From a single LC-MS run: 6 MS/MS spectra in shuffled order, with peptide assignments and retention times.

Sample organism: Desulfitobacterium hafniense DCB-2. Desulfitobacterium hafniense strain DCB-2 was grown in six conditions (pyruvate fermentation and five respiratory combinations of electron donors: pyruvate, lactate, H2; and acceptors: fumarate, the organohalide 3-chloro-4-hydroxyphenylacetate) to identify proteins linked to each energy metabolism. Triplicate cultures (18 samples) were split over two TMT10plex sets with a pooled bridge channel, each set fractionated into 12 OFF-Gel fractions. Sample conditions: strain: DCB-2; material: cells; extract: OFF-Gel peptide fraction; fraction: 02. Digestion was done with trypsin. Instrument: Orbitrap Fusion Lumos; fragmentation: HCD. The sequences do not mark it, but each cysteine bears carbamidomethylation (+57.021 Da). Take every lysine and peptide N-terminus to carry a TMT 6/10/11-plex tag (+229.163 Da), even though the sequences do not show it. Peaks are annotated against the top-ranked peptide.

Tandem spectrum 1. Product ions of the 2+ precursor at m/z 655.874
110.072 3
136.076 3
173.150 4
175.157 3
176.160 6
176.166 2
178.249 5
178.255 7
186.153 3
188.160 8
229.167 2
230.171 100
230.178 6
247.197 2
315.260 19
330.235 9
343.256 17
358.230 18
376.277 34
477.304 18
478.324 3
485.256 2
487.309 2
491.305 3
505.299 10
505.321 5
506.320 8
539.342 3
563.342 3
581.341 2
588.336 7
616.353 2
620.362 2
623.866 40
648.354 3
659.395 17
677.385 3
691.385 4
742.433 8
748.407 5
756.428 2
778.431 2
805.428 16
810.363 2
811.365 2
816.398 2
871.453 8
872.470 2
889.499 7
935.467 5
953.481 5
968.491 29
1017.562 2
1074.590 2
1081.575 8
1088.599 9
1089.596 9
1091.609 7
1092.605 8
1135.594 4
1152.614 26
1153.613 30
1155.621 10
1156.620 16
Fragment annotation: 376.277 (y1); 505.321 (y2); 691.385 (y4); 748.407 (y5); 805.428 (y6); 968.491 (y7); 343.256 (b1); 506.320 (b2); 563.342 (b3); 620.362 (b4); 677.385 (b5); 935.467 (b7); 487.309 (y2-18); 616.353 (y3-18); 315.260 (a1); 478.324 (a2); 136.076 (Imm-Y); 230.171 (intact tag)
Proposed peptide: IYGGGQ(+0.98)EK, almost certain, 99%
Retention time: 65.3 min

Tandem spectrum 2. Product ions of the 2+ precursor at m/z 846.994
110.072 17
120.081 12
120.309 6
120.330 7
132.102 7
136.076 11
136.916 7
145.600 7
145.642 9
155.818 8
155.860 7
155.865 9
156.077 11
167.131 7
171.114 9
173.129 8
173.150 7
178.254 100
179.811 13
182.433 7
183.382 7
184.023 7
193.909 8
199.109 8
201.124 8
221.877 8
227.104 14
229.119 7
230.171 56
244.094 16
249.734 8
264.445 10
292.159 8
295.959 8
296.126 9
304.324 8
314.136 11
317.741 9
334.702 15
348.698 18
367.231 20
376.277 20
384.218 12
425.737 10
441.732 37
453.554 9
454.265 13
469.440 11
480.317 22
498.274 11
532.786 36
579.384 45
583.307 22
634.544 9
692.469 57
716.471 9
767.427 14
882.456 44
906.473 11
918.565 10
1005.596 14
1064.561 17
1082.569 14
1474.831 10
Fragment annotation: 132.102 (y1); 367.231 (b1); 480.317 (b2); 579.384 (b3); 692.469 (b4); 918.565 (b6); 1005.596 (b7); 229.119 (y2-18); 296.126 (internal PES-18); 314.136 (internal PES); 110.072 (Imm-H); 230.171 (intact tag)
Proposed peptide: HIVIPESLTVQDL, almost certain, 99%
Retention time: 106.2 min

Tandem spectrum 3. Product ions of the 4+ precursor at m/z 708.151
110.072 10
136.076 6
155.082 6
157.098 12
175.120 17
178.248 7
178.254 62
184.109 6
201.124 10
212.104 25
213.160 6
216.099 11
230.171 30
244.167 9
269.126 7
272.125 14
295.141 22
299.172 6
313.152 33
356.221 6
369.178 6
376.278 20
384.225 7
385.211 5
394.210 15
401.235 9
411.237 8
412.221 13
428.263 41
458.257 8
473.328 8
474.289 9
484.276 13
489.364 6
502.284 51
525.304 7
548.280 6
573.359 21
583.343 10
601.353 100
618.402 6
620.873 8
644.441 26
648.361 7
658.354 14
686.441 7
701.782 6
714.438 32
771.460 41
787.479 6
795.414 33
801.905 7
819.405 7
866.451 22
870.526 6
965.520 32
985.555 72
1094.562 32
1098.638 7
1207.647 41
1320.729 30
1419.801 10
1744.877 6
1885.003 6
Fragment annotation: 175.120 (y1); 428.263 (y4); 658.354 (y6); 795.414 (y7); 866.451 (y8); 965.520 (y9); 1094.562 (y10); 1207.647 (y11); 1320.729 (y12); 1419.801 (y13); 401.235 (b2); 502.284 (b3); 601.353 (b4); 714.438 (b5); 771.460 (b6); 870.526 (b7); 985.555 (b8); 1098.638 (b9); 411.237 (y4-17); 484.276 (b3-18); 583.343 (b4-18); 474.289 (a3); 573.359 (a4); 686.441 (a5); 155.082 (internal PG); 157.098 (internal GV); 184.109 (internal PN-28); 201.124 (internal TV); 212.104 (internal PN); 213.160 (internal VI); 216.099 (internal NT); 272.125 (internal GVD); 295.141 (internal PNT-18); 313.152 (internal PNT); 356.221 (internal ILE); 385.211 (internal IGVD); 412.221 (internal PNTV); 525.304 (internal PNTVI); 110.072 (Imm-H); 230.171 (intact tag)
Proposed peptide: NGTVIGVDLPNTVILEVAHTEPGVR, almost certain, 99%
Retention time: 113.4 min

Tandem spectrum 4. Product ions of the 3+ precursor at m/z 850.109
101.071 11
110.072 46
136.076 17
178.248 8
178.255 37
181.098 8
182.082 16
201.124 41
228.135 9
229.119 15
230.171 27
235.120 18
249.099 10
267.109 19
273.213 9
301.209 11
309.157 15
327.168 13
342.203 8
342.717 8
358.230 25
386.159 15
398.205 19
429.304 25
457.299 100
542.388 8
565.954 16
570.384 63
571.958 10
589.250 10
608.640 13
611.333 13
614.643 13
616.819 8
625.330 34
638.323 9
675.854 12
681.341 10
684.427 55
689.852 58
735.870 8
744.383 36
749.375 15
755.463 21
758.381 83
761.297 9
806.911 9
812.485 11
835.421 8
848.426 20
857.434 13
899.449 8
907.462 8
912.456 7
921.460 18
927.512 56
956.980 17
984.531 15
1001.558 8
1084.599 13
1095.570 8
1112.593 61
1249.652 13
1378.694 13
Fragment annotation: 182.082 (y1); 301.209 (b1); 358.230 (b2); 457.299 (b3); 570.384 (b4); 684.427 (b5); 755.463 (b6); 812.485 (b7); 927.512 (b8); 984.531 (b9); 1112.593 (b10); 1249.652 (b11); 625.330 (b11^2); 1378.694 (b12); 689.852 (b12^2); 758.381 (b13^2); 806.911 (b14^2); 857.434 (b15^2); 921.460 (b16^2); 956.980 (b17^2); 1095.570 (b10-17); 616.819 (b11-17^2); 681.341 (b12-17^2); 749.375 (b13-18^2); 848.426 (b15-18^2); 912.456 (b16-18^2); 273.213 (a1); 429.304 (a3); 542.388 (a4); 1084.599 (a10); 201.124 (internal LD-28); 228.135 (internal IN); 229.119 (internal LD); 235.120 (internal HP); 249.099 (internal HE-18); 267.109 (internal HE); 309.157 (internal PTQ-18); 327.168 (internal PTQ); 342.203 (internal LLD); 398.205 (internal PTQA); 101.071 (Imm-Q); 110.072 (Imm-H); 136.076 (Imm-Y); 230.171 (intact tag)
Proposed peptide: AGVINAGDGQHEHPTQALLDLY, almost certain, 99%
Retention time: 94.1 min

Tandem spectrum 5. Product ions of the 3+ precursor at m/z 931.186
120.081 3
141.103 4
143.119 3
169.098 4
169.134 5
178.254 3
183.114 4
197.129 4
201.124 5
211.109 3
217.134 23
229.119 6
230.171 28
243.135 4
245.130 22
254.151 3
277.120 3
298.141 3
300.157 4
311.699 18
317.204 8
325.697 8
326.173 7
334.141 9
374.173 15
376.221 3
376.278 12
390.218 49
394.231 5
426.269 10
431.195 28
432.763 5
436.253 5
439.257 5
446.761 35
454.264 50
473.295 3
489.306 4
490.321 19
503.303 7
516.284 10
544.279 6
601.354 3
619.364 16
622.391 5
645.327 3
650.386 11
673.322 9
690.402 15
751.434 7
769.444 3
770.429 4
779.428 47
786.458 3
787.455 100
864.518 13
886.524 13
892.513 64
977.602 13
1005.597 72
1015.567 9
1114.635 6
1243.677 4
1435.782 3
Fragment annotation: 376.278 (y1); 490.321 (y2); 619.364 (y3); 690.402 (y4); 787.455 (y5); 394.231 (y5^2); 886.524 (y6); 1015.567 (y7); 1114.635 (y8); 1243.677 (y9); 317.204 (b1); 454.264 (b2); 650.386 (b4); 325.697 (b4^2); 779.428 (b5); 390.218 (b5^2); 892.513 (b6); 446.761 (b6^2); 1005.597 (b7); 503.303 (b7^2); 1435.782 (b11); 473.295 (y2-17); 601.354 (y3-18); 770.429 (y5-17); 436.253 (b2-18); 426.269 (a2); 622.391 (a4); 751.434 (a5); 864.518 (a6); 977.602 (a7); 141.103 (internal PA-28); 169.098 (internal PA); 169.134 (internal PV-28); 197.129 (internal PV); 201.124 (internal VE-28); 211.109 (internal VE-18); 217.134 (internal PF-28); 229.119 (internal VE); 243.135 (internal EL); 245.130 (internal PF); 277.120 (internal FE); 298.141 (internal PAQ(+0.98)); 300.157 (internal EGI); 326.173 (internal PVE); 334.141 (internal FEG); 374.173 (internal PFE); 431.195 (internal PFEG); 439.257 (internal PVEL); 544.279 (internal PFEGI); 673.322 (internal PFEGIE); 120.081 (Imm-F); 230.171 (intact tag)
Proposed peptide: SHPVELIPFEGIEVEVPAQ(+0.98)NK, almost certain, 99%
Retention time: 108.5 min

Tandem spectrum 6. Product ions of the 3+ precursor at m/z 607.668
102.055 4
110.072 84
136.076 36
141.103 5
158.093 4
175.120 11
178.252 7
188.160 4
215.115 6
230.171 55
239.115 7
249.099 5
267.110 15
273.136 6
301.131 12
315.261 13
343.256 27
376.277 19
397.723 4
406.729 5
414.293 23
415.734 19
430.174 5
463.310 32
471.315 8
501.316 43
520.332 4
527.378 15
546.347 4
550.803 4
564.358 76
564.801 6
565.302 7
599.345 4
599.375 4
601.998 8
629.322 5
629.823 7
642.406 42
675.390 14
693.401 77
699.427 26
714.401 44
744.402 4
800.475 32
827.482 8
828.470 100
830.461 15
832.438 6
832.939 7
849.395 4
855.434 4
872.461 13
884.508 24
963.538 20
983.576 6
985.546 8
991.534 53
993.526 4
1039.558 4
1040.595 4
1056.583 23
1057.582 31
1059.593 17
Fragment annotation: 376.277 (y1); 463.310 (y2); 564.358 (y3); 693.401 (y4); 830.461 (y5); 415.734 (y5^2); 993.526 (y6); 343.256 (b1); 414.293 (b2); 527.378 (b3); 642.406 (b4); 699.427 (b5); 828.470 (b6); 991.534 (b7); 564.801 (b8^2); 629.322 (b9^2); 546.347 (y3-18); 675.390 (y4-18); 406.729 (y5-18^2); 315.261 (a1); 800.475 (a6); 963.538 (a7); 601.998 (prec-17^3); 239.115 (internal HE-28); 249.099 (internal HE-18); 267.110 (internal HE); 273.136 (internal YH-28); 301.131 (internal YH); 430.174 (internal EYH); 102.055 (Imm-E); 110.072 (Imm-H); 136.076 (Imm-Y); 230.171 (intact tag); 565.302 (b8^2 isotope); 629.823 (b9^2 isotope)
Proposed peptide: LALN(+0.98)GEYHETSK, almost certain, 99%
Retention time: 72.5 min